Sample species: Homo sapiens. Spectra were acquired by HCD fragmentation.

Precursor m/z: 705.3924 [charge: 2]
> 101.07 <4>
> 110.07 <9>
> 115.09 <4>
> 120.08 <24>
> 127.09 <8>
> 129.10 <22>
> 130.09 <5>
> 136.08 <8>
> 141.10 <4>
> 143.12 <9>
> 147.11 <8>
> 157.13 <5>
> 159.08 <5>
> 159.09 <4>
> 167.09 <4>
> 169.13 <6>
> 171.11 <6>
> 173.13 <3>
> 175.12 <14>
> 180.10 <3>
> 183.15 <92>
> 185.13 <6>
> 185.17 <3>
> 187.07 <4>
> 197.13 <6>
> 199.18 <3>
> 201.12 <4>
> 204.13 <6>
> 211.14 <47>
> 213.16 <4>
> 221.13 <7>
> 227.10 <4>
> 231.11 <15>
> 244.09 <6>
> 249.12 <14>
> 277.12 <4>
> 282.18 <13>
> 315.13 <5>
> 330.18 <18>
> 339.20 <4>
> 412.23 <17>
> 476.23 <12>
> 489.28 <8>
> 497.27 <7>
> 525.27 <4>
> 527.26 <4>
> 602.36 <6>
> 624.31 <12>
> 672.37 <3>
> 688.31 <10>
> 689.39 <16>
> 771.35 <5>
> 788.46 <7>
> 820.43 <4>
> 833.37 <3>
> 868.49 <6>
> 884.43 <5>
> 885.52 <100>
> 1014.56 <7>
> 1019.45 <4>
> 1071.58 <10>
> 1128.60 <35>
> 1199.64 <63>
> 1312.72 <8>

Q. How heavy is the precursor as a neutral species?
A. 1408.770 Da, which is the difference m/z − 1.00728 multiplied by 2.

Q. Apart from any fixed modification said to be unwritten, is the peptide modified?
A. No modifications to list.

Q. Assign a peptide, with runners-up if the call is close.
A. PLAGGEPVSLGSLRG
Match probability: 0.99

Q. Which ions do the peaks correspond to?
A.
LG-CO internal 143.12
LA-CO internal 157.13
GE-CO internal 159.08
PV-CO internal 169.13
LG internal 171.11
SL-CO internal 173.13
a2 183.15
LA internal 185.13
GE internal 187.07
PV internal 197.13
SL internal 201.12
b2 211.14
EP internal 227.10
GGE internal 244.09
b3 282.18
AGGE internal 315.13
b4 339.20
y5 489.28
a6 497.27
b6 525.27
y6 602.36
y7-NH3 672.37
y7 689.39
y8 788.46
y9-NH3 868.49
y9 885.52
y10 1014.56
y11 1071.58
y12 1128.60
y13 1199.64
y14 1312.72

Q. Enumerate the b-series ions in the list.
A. b2, b3, b4 and b6.

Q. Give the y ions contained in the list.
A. y5, y6, y7, y8, y9, y10, y11, y12, y13 and y14.

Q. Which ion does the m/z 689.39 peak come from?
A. mz=689.39; ion=y7; description=the last 7 residues (SLGSLRG), charge 1+